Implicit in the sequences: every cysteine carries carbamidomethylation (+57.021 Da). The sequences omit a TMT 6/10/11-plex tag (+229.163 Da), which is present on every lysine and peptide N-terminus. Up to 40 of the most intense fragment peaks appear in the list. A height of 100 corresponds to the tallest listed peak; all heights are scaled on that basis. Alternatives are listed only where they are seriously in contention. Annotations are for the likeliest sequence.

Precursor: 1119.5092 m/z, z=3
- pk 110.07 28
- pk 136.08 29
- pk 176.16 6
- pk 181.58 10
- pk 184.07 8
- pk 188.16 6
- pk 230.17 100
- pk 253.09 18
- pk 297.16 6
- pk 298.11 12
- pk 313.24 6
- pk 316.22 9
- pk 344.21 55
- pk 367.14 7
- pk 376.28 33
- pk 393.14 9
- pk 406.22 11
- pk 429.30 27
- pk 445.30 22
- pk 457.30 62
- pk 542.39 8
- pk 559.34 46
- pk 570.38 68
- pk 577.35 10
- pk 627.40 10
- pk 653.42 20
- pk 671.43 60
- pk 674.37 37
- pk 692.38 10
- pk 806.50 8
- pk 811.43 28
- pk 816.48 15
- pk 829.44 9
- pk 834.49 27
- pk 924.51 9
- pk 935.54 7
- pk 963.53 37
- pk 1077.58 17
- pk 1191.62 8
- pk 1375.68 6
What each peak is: y1 376.28, b1 344.21, b2 457.30, b3 570.38, b4 671.43, b5 834.49, b6 963.53, b7 1077.58, b8 1191.62, y2-H3PO4 445.30, y3-H3PO4 559.34, y4-H3PO4 674.37, y5-H3PO4 811.43, y5-H3PO4++ 406.22, y6-H3PO4 924.51, b4-H2O 653.42, b5-H2O 816.48, a1 316.22, a2 429.30, a3 542.39, a5 806.50, a6 935.54, int(HD) 253.09, int(HDN) 367.14, int(DYN) 393.14, imm. H 110.07, imm. Y 136.08, cleaved tag 230.17
Candidates: {"NLLTYENNS(ph)NLIEDYNDIHDNS(ph)K": "50%", "NLLTYENNSNLIEDY(ph)NDIHDNS(ph)K": "50%"}
Too few site-determining ions to place the modification firmly.
From protein: Uncharacterized protein (PF3D7_1138700, Q8IHX8) | Protein positions: 1065-1087 | Measured neutral mass: 3355.506 Da

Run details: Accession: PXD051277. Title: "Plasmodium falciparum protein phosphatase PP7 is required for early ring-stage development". Species sampled: Plasmodium falciparum 3D7. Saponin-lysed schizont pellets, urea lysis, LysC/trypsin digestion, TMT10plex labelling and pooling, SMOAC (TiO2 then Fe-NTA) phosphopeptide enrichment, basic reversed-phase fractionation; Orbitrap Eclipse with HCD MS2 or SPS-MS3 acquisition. Recorded for this sample: strain: 3D7 DiCre PP7-HA:loxP; material: schizonts (saponin-lysed parasite pellet); medium: RPMI 1640 with Albumax II in human erythrocytes; extract: SMOAC phosphopeptide enrichment, basic reversed-phase fractionation; tmt channels: vehicle (DMSO) vs rapamycin-induced PP7 disruption, 5 each; fraction: fraction 4. The protease used was trypsin. Fragmentation: HCD; instrument: Orbitrap Eclipse.